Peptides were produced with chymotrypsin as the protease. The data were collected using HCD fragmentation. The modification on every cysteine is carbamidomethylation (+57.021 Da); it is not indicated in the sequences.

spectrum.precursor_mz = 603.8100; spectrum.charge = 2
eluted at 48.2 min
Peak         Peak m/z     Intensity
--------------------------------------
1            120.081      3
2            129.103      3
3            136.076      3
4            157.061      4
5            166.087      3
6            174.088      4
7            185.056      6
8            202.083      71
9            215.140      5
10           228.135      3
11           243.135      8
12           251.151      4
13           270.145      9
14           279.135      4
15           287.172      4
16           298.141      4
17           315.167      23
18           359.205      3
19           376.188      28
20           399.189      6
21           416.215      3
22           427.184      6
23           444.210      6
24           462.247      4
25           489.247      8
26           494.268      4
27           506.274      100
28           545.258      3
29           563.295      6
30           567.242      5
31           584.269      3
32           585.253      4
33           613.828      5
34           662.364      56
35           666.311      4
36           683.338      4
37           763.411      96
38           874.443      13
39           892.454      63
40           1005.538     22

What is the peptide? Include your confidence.
SNLETGVPSRF, probability 99%

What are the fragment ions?
immonium F = 120.08 | y1 = 166.09 | a2 = 174.09 | b2-NH3 = 185.06 | b2 = 202.08 | LE-CO internal = 215.14 | NL internal = 228.14 | LE internal = 243.14 | a3 = 287.17 | b3-NH3 = 298.14 | b3 = 315.17 | a4 = 416.22 | b4-NH3 = 427.18 | b4 = 444.21 | y4-NH3 = 489.25 | y9-H2O^2+ = 494.27 | y4 = 506.27 | b5 = 545.26 | b6-H2O = 584.27 | b6-NH3 = 585.25 | y6 = 662.36 | b7-H2O = 683.34 | y7 = 763.41 | y8-H2O = 874.44 | y8 = 892.45 | y9 = 1005.54

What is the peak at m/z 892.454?
m/z 892.454, ion y8, the last 8 residues (ETGVPSRF), charge 1+.